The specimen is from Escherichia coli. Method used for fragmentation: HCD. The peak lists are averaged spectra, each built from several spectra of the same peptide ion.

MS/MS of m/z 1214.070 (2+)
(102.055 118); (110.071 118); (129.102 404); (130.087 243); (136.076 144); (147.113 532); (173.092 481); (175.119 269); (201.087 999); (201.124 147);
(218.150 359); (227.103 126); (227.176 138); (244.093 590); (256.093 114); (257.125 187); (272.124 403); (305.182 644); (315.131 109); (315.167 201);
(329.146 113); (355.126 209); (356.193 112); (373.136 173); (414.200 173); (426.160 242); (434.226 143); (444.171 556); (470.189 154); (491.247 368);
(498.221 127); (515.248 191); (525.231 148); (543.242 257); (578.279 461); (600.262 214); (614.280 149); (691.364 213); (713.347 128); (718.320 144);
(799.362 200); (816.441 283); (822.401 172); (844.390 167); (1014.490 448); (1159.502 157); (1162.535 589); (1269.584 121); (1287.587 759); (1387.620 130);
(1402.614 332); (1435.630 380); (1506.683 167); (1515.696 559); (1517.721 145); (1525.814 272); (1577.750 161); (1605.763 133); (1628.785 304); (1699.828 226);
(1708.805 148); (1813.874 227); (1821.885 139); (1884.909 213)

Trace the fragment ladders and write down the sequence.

With a charge of 2+, the precursor at m/z 1214.070 amounts to 2426.125 Da as a neutral molecule.

y ladder, starting at 19.018 for water plus a proton, read from the C-terminus:
y1 147.113: +128.095 = K
y2 218.150: +71.037 = A
y3 305.182: +87.032 = S
y4 434.226: +129.044 = E
y5 491.247: +57.021 = G
y6 578.279: +87.032 = S
y7 691.364: +113.085 = L/I
y8 822.401: +131.037 = M
y? 1287.587: +465.186 = an unresolved gap
y? 1402.614: +115.027 = D
y? 1515.696: +113.082 = L/I
y? 1628.785: +113.089 = L/I
y? 1699.828: +71.043 = A
y? 1813.874: +114.046 = N
y? 1884.909: +71.035 = A
Taking the last y ion from MH+ leaves 542.22 = an unresolved gap

We read the b series from the N-terminus, starting from a proton (1.007):
b2 201.087: +200.080 = possibly A + E, or C + P (order not shown)
b3 272.124: +71.037 = A
b4 329.146: +57.022 = G
b5 444.171: +115.025 = D
b6 543.242: +99.071 = V
b7 614.280: +71.038 = A
b9 799.362: +185.082 = possibly A + N, or G + Q (order not shown)
b? 1435.630: +636.268 = an unresolved gap
b? 1506.683: +71.053 = A

The complement of y 1287.587 lies 295.08 from b 1435.630: an unresolved gap
The complement of y 822.401 lies 99.06 from b 1506.683: V

Sequence with mass gaps: [200.080]AGDVANALLD[295.08]AVMLSGESAK. Any L could be I.

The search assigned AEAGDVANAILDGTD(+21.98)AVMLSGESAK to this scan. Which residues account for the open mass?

The gap of 200.080 is AE, calculated 200.080.
The gap of 295.08 is GTD(+21.98), calculated 295.078.
The whole peptide comes to 2426.125 Da, against 2426.125 measured.

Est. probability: 0.99
Annotation:
y1 147.113
y2 218.150
y3 305.182
y4 434.226
y5 491.247
y6 578.279
y7 691.364
y8 822.401
y13 1287.587
y14 1402.614
y15 1515.696
y16 1628.785
y17 1699.828
y18 1813.874
y19 1884.909
b2 201.087
b3 272.124
b4 329.146
b5 444.171
b6 543.242
b7 614.280
b9 799.362
b15 1435.630
b16 1506.683
y1-H2O 129.102
y1-NH3 130.087
y2-NH3 201.124
y13-H2O 1269.584
b5-H2O 426.160
b6-H2O 525.231
a2 173.092
a6 515.248
int IL 227.176
int AGD 244.093
int ANA 257.125
int VANA 356.193
int EAGD 373.136
Imm-E 102.055